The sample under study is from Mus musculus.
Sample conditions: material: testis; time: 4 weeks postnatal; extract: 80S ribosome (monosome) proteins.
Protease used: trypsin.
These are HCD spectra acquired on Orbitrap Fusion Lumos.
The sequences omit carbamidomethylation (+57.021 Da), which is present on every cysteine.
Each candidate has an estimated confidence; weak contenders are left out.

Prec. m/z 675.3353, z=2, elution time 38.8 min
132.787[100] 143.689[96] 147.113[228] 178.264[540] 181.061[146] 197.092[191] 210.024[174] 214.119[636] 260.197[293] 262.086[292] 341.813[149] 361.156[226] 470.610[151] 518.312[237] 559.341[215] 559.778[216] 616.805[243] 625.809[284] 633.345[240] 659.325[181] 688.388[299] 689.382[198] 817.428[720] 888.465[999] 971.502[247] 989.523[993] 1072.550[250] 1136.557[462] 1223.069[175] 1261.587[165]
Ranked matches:
1. VNM[Oxidation]TAEEEGLLK [99%]
Mass error: +1.2 ppm
Protein match: L-lactate dehydrogenase C chain (Ldhc, P00342)
Position in protein: 306-317
Taxon: Mus musculus
Order not shown by the fragments: E8-L10
Interpreted peaks:
888.465  y8
989.523  y9
817.428  y7
214.119  b2
1136.557  y10
688.388  y6
260.197  y2
262.086  int(NM[Oxidation])
625.809  y11^2
1072.550  y10-64
971.502  y9-18
616.805  y11-18^2
147.113  y1
361.156  b3
559.778  y10-18^2
559.341  y5
197.092  b2-17